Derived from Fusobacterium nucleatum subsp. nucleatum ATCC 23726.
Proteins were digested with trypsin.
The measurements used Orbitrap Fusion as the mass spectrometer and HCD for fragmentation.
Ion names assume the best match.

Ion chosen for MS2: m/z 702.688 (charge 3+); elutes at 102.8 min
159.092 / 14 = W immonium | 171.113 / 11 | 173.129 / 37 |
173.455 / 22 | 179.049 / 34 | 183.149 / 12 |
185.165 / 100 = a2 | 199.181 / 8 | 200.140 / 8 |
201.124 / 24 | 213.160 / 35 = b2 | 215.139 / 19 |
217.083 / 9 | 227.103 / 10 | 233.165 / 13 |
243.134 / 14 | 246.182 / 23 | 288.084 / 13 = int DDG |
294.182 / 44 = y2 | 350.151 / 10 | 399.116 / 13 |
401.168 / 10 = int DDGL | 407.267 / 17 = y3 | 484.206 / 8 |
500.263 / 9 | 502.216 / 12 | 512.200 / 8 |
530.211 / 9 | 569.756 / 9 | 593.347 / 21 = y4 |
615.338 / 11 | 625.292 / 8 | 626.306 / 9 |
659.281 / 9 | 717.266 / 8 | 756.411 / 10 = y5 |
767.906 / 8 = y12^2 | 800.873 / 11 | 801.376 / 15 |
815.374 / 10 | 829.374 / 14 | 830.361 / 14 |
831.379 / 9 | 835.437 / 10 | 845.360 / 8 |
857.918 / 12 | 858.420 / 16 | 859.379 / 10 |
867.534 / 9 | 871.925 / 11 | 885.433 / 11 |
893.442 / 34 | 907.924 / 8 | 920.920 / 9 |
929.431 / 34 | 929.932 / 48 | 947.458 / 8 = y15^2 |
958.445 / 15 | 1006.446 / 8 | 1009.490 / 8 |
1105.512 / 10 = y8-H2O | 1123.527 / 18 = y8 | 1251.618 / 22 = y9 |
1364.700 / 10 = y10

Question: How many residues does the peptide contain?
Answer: Length: 17 residues.

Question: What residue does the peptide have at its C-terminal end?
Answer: K, lysine.

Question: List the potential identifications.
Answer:
1) VLEDDGLLKDDHYWLFK [very high]

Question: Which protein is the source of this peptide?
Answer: Thiamine biosynthesis protein (HMPREF0397_0208, D5RAH3), residues 207 to 223.